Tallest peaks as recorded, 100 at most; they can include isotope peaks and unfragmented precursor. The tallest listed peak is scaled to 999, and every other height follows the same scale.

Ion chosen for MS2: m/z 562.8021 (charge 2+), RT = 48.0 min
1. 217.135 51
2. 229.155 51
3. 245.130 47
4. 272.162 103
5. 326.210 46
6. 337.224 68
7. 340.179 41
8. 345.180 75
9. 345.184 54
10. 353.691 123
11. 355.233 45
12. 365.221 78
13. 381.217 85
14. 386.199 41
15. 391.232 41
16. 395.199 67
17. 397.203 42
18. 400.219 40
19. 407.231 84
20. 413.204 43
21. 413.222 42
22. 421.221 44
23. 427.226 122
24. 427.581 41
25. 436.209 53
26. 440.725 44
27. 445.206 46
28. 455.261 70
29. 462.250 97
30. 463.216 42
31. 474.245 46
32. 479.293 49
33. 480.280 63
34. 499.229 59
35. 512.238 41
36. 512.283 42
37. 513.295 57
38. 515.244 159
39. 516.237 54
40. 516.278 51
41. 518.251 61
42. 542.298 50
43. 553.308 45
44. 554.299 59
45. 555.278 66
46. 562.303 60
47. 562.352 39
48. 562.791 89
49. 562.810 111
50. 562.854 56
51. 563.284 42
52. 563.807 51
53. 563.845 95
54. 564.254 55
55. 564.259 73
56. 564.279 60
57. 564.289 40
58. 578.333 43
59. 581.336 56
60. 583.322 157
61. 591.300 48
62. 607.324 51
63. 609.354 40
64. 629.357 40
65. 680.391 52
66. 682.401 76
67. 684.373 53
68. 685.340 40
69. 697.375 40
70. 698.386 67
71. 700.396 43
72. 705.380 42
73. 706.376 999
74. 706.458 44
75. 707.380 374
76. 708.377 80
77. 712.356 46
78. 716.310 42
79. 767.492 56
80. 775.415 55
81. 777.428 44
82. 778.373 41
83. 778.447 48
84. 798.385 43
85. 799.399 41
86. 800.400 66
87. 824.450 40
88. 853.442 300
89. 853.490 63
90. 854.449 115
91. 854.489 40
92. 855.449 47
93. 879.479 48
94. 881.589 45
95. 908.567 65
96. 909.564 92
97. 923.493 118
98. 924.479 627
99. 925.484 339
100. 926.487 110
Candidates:
#1 SLAFPEVSFK | 99%
Theoretical neutral mass: 1123.5914 Da | Error: -1.5 ppm | Matched intensity: 45% | Backbone bonds with an ion: 6 of 9 | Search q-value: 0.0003 | Residues whose order the peaks leave open: S1-L2, S8-K10
Ions assigned: 272.162 b3, 345.180 y6-NH3++, 353.691 y6++, 381.217 y3, 413.204 internal PEVS, 427.226 y7++, 445.206 internal AFPE, 463.216 internal EVSF, 480.280 y4, 516.278 b5, 706.376 y6, 707.380 y6 M+1, 708.377 y6 M+2, 853.442 y7, 854.449 y7 M+1, 855.449 y7 M+2, 924.479 y8, 925.484 y8 M+1, 926.487 y8 M+2

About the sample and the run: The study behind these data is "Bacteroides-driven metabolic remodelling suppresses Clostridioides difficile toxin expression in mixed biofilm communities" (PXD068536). The biological material was derived from Phocaeicola dorei CL02T00C15. Recorded for this sample: strain: CL02T00C15; medium: SAB+ broth. Proteolysis was carried out with trypsin. For these measurements the instrument was timsTOF Pro.